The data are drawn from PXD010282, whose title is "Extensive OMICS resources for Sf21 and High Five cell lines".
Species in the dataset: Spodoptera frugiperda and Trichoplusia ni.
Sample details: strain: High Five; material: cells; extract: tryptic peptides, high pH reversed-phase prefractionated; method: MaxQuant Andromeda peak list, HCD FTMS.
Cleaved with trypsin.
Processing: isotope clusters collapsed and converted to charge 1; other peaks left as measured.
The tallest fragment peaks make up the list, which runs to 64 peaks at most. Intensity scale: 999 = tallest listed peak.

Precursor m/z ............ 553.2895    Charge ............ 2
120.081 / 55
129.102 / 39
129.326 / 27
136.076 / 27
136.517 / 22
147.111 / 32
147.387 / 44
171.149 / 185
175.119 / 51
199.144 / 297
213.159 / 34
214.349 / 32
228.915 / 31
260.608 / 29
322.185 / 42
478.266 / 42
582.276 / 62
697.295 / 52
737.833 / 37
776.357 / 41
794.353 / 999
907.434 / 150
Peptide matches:
* VVIPN(+0.98)MEFR, secure
Modified residues: deamidation on N5
Share of listed intensity explained: 83%
Cleavages seen: 6 of 8
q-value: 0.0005
Measured neutral mass: 1104.564 Da
Residues whose order the peaks leave open: M6-E7
Labelled peaks:
- 120.081: immonium F
- 171.149: a2
- 175.119: y1
- 199.144: b2
- 213.159: int(VI)
- 322.185: y2
- 582.276: y4
- 697.295: y5
- 794.353: y6
- 907.434: y7